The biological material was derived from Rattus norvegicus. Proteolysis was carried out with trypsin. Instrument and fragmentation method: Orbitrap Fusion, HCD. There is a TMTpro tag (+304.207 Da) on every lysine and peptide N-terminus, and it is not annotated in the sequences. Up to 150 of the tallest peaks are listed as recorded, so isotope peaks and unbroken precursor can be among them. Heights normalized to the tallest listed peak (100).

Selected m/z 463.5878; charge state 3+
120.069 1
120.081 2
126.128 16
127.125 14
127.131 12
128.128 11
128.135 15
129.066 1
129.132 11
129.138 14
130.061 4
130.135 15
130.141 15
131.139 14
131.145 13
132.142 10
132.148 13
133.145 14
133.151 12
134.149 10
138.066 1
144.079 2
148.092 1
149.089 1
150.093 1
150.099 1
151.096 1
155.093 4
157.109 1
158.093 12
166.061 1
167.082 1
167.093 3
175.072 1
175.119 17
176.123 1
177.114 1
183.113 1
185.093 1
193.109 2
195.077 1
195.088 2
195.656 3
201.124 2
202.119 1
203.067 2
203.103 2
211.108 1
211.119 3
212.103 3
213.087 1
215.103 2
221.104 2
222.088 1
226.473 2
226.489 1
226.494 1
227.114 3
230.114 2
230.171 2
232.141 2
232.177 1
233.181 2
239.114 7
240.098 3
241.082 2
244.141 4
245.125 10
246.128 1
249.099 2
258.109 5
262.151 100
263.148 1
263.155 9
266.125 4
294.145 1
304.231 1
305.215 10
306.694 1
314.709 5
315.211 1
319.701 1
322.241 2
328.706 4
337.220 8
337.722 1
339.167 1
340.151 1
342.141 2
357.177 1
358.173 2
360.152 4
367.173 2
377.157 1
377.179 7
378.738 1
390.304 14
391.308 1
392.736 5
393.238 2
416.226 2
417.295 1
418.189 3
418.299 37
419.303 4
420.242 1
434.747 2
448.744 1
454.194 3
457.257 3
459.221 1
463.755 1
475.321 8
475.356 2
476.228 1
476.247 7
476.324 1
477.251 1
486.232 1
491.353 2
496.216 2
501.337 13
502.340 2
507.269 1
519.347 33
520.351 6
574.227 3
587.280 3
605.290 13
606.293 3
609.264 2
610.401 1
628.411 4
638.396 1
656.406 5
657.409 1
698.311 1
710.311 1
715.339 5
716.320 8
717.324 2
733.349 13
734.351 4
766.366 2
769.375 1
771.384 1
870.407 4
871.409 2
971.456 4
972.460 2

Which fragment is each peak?
175.119 -> y_1 | 262.151 -> y_2 | 377.179 -> y_3 | 476.247 -> y_4 | 605.290 -> y_5 | 733.349 -> y_6 | 870.407 -> y_7 | 971.456 -> y_8 | 486.232 -> y_8++ | 418.299 -> b_1 | 519.347 -> b_2 | 656.406 -> b_3 | 328.706 -> b_3++ | 392.736 -> b_4++ | 457.257 -> b_5++ | 157.109 -> y_1-H2O | 158.093 -> y_1-NH3 | 244.141 -> y_2-H2O | 245.125 -> y_2-NH3 | 360.152 -> y_3-NH3 | 459.221 -> y_4-NH3 | 230.114 -> y_4-NH3++ | 587.280 -> y_5-H2O | 294.145 -> y_5-H2O++ | 715.339 -> y_6-H2O | 716.320 -> y_6-NH3 | 358.173 -> y_6-H2O++ | 501.337 -> b_2-H2O | 638.396 -> b_3-H2O | 319.701 -> b_3-H2O++ | 448.744 -> b_5-NH3++ | 390.304 -> a_1 | 491.353 -> a_2 | 628.411 -> a_3 | 175.072 -> DS-CO internal | 203.067 -> DS internal | 211.119 -> TH-CO internal | 215.103 -> VD internal | 221.104 -> TH-H2O internal | 239.114 -> TH internal | 240.098 -> QE-H2O internal | 258.109 -> QE internal | 266.125 -> HQ internal | 339.167 -> QEV-H2O internal | 357.177 -> QEV internal | 367.173 -> THQ internal | 496.216 -> THQE internal | 305.215 -> whole tag | 126.128 -> reporter ion | 127.125 -> reporter ion | 127.131 -> reporter ion | 128.128 -> reporter ion | 128.135 -> reporter ion | 129.132 -> reporter ion | 129.138 -> reporter ion | 130.135 -> reporter ion | 130.141 -> reporter ion | 131.139 -> reporter ion | 131.145 -> reporter ion | 132.142 -> reporter ion | 132.148 -> reporter ion | 133.145 -> reporter ion | 133.151 -> reporter ion | 134.149 -> reporter ion | 176.123 -> y_1 13C | 246.128 -> y_2-NH3 13C | 263.155 -> y_2 13C | 391.308 -> a_1 13C | 393.238 -> b_4++ 13C | 419.303 -> b_1 13C | 477.251 -> y_4 13C | 502.340 -> b_2-H2O 13C | 520.351 -> b_2 13C | 606.293 -> y_5 13C | 657.409 -> b_3 13C | 717.324 -> y_6-NH3 13C | 734.351 -> y_6 13C | 871.409 -> y_7 13C | 972.460 -> y_8 13C

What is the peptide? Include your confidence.
#1 ITHQEVDSR, near certain

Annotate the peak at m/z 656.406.
You are looking at b_3 at m/z 656.406, which corresponds to the first 3 residues (ITH), charge 1+.

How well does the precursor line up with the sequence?
Calculated m/z: 463.5866; error: +2.5 ppm.